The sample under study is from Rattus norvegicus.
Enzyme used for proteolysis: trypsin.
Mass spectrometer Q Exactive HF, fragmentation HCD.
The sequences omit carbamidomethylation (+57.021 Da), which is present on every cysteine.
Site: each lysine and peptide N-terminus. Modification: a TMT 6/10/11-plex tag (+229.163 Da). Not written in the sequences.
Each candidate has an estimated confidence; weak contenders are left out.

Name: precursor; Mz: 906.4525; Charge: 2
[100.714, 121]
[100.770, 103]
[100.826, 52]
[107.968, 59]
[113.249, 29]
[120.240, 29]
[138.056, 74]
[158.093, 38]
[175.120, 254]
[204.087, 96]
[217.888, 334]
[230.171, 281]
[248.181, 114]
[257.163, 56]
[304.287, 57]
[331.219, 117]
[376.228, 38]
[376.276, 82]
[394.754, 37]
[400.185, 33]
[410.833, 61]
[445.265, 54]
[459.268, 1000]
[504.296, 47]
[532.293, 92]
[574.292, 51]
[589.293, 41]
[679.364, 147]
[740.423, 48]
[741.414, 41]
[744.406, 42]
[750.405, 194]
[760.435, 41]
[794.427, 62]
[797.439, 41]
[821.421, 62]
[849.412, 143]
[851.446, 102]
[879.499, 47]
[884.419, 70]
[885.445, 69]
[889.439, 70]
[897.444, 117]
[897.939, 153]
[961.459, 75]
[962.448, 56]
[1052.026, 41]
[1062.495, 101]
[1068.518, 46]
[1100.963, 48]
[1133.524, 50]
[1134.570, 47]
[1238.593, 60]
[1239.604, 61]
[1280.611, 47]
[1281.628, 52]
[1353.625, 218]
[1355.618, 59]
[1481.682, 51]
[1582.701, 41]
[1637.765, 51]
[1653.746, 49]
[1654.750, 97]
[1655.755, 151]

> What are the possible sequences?
TNSFATGCAVDGGAVR (very strong)

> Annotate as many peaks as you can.
y1 175.120 | y5 459.268 | y6 574.292 | y8 744.406 | y10 961.459 | y11 1062.495 | y12 1133.524 | y13 1280.611 | y15 1481.682 | b1 331.219 | b2 445.265 | b3 532.293 | b4 679.364 | b5 750.405 | b6 851.446 | b8 1068.518 | b10 1238.593 | b11 1353.625 | b15 1637.765 | y1-NH3 158.093 | y2-NH3 257.163 | a3 504.296 | prec-H2O(2+) 897.444 | prec-NH3(2+) 897.939 | intact tag 230.171 | b10+i 1239.604

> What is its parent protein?
Laminin subunit alpha 3 (Lama3, A0A1B0GWM3), residues 1738 to 1753.